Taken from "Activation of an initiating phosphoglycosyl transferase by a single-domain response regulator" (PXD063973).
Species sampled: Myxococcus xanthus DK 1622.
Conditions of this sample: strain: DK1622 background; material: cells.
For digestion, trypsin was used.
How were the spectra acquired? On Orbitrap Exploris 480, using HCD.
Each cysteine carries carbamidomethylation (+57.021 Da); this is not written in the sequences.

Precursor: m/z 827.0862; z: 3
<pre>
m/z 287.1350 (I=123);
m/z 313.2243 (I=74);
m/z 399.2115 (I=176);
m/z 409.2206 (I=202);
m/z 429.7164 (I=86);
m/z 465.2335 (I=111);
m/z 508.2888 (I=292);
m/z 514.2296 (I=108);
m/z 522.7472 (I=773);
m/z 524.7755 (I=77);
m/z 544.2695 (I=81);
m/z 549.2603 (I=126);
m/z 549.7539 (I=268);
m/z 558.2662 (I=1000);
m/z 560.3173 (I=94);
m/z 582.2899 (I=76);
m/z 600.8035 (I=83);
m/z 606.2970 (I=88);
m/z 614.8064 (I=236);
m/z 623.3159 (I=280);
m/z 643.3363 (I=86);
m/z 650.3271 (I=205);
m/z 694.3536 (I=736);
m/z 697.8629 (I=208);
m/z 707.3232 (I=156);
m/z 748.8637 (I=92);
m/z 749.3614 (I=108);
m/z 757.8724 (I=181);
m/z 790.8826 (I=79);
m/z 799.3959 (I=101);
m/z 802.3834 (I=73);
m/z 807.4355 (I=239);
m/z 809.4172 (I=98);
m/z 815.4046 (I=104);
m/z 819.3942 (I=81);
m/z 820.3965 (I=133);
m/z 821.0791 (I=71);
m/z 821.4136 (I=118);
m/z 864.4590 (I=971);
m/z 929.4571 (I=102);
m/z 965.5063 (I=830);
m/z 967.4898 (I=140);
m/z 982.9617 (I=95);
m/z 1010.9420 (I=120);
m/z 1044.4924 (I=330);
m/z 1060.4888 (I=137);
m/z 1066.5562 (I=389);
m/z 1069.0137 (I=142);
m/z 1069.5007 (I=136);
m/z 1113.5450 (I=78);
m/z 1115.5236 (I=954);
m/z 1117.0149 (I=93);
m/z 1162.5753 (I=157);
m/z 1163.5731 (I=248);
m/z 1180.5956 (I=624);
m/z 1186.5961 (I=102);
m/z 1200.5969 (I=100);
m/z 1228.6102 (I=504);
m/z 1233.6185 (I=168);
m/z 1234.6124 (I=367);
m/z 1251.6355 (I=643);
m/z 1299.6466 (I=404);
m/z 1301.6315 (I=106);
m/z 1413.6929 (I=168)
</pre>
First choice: NQRPFTNADAIANTTGIADVSFR [firm]
Modifications: none | Chemical formula: C106H167N33O36 | Calculated monoisotopic mass: 2478.2251 Da | Mass error: +4.7 ppm | Matched intensity: 82% | Cleavages seen: 16 of 22 | Taxon: Myxococcus xanthus | Precursor neutral mass: 2478.237 Da | Order taken from the database: N1-R3, P4-F5, T6-N7, S21-R23
Fragment assignments: y3 (409.22), y4 (508.29), y5 (623.32), y6 (694.35), y7 (807.44), y8 (864.46), y9 (965.51), y10 (1066.56), y11 (1180.60), y12 (1251.64), b3 (399.21), b5 (643.34), b7++ (429.72), b8 (929.46), b8++ (465.23), b9 (1044.49), b9++ (522.75), b10 (1115.52), b10++ (558.27), b11 (1228.61), b11++ (614.81), b12 (1299.65), b12++ (650.33), b13 (1413.69), b14++ (757.87), y10-H2O++ (524.78), y11-NH3 (1163.57), y11-NH3++ (582.29), y12-H2O (1233.62), y12-NH3 (1234.61), b9-NH3++ (514.23), b10-H2O++ (549.26), b10-NH3++ (549.75), b14-H2O++ (748.86), b14-NH3++ (749.36), b15-H2O++ (799.40), precursor-H2O+++ (821.08), precursor-NH3+++ (821.41), internal TNA (287.14)